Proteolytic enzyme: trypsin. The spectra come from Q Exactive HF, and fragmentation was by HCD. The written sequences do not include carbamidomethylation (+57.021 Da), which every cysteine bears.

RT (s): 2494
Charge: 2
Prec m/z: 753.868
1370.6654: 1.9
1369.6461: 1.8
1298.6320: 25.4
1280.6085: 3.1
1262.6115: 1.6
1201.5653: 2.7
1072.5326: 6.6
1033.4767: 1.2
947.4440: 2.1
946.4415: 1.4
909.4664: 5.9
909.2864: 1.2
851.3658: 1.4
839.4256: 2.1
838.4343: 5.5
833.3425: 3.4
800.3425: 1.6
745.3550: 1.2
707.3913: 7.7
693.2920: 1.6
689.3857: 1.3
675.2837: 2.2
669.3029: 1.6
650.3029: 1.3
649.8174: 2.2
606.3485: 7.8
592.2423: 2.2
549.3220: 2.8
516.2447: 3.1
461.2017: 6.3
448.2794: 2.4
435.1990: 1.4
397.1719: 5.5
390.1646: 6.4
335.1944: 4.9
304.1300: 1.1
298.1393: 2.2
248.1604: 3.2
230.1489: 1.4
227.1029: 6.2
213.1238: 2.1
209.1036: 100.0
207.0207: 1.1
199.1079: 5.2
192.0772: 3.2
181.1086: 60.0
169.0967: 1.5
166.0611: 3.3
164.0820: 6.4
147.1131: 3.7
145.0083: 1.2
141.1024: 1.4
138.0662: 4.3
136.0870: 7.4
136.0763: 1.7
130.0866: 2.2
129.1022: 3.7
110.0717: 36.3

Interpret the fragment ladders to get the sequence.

Precursor m/z = 753.868, charge = 2+, neutral mass = 1505.721 Da.

y ladder, starting at 19.018 for water plus a proton, read from the C-terminus:
y1 147.1131: +128.0953 = K
y2 248.1604: +101.0473 = T
y3 335.1944: +87.0340 = S
y4 448.2794: +113.0850 = L/I
y5 549.3220: +101.0426 = T
y6 606.3485: +57.0265 = G
y7 707.3913: +101.0428 = T
y8 838.4343: +131.0430 = M
y9 909.4664: +71.0321 = A
y10 1072.5326: +163.0662 = Y
y11 1201.5653: +129.0327 = E
y12 1298.6320: +97.0667 = P
From the end of the y ladder to the whole peptide (MH+): 208.10 = a gap that may be A + H (this step gives no order)

b series (read from the N-terminus; start 1.007, a proton):
b2 209.1036: +208.0963 = a gap that may be A + H (this step gives no order)
b4 435.1990: +226.0954 = a gap that may be E + P (this step gives no order)
b6 669.3029: +234.1039 = a gap that may be A + Y, or F + S, or H + P (this step gives no order)
b7 800.3425: +131.0396 = M

Partial sequence: [208.0963]PEYAMTGTLSTK. L = Leu or Ile.

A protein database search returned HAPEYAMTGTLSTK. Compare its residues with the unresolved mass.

HA accounts for the 208.0963 gap (calc. 208.096).
Calculated mass 1505.718 Da; observed 1505.721 Da.

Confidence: 99%
Peak labels: 110.0717 -> immonium H, 129.1022 -> y1-H2O, 130.0866 -> y1-NH3, 136.0763 -> immonium Y, 141.1024 -> int(AP-CO), 147.1131 -> y1, 169.0967 -> int(AP), 181.1086 -> a2, 199.1079 -> int(PE-CO), 209.1036 -> b2, 227.1029 -> int(PE), 230.1489 -> y2-H2O, 248.1604 -> y2, 298.1393 -> int(APE), 304.1300 -> int(AMT), 335.1944 -> y3, 390.1646 -> int(PEY), 435.1990 -> b4, 448.2794 -> y4, 461.2017 -> int(APEY), 549.3220 -> y5, 592.2423 -> int(PEYAM), 606.3485 -> y6, 649.8174 -> y12^2, 669.3029 -> b6, 689.3857 -> y7-H2O, 693.2920 -> int(PEYAMT), 707.3913 -> y7, 745.3550 -> parent-NH3^2, 800.3425 -> b7, 838.4343 -> y8, 909.4664 -> y9, 1072.5326 -> y10, 1201.5653 -> y11, 1280.6085 -> y12-H2O, 1298.6320 -> y12, 1369.6461 -> y13